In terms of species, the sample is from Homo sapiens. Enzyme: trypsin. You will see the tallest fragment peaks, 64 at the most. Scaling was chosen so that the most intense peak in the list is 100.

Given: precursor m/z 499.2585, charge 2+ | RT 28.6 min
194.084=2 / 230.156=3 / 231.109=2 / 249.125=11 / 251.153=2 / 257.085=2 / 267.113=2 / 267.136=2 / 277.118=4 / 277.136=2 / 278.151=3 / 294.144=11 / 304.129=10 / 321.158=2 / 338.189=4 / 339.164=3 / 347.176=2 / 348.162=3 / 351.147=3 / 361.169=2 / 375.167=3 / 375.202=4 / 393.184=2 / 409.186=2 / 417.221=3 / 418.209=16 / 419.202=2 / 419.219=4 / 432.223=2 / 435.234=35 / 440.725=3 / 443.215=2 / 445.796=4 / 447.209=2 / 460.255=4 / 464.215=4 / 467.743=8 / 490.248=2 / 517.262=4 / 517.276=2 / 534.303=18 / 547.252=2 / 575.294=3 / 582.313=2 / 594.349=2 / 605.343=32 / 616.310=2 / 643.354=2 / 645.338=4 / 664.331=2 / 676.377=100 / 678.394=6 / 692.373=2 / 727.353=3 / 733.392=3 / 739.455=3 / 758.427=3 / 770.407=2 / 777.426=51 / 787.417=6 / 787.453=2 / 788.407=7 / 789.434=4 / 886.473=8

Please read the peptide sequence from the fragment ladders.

At charge 2+, a precursor m/z of 499.2585 gives a neutral mass of 996.502 Da.

Take water plus a proton (19.018) as the start and read the y series from the C-terminus:
y2 338.189: +319.171 = a mass that would fit R + Y
y3 435.234: +97.045 = P
y4 534.303: +99.069 = V
y5 605.343: +71.040 = A
y6 676.377: +71.034 = A
y7 777.426: +101.049 = T
Subtract the last y ion from the whole peptide (MH+): 220.08 = Y with the terminal +57.02

b ions: N-terminus first, starting mass one proton (1.007):
b? 393.184: +392.177 = an open gap
b? 464.215: +71.031 = A

That gives [+57.0215]-YTAAVP<gap 319.171>; these steps do not settle the rest.

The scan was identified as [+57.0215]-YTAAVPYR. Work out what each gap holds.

319.171: YR, 319.164 by calculation
Its calculated mass is 996.503 Da, and the precursor gives 996.502.

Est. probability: 90%
Explained peaks: 294.144 -> a2, 304.129 -> b2-H2O, 321.158 -> y2-NH3, 338.189 -> y2, 375.167 -> b3-H2O, 393.184 -> b3, 418.209 -> y3-NH3, 435.234 -> y3, 464.215 -> b4, 490.248 -> parent-H2O^2+, 517.276 -> y4-NH3, 534.303 -> y4, 605.343 -> y5, 676.377 -> y6, 777.426 -> y7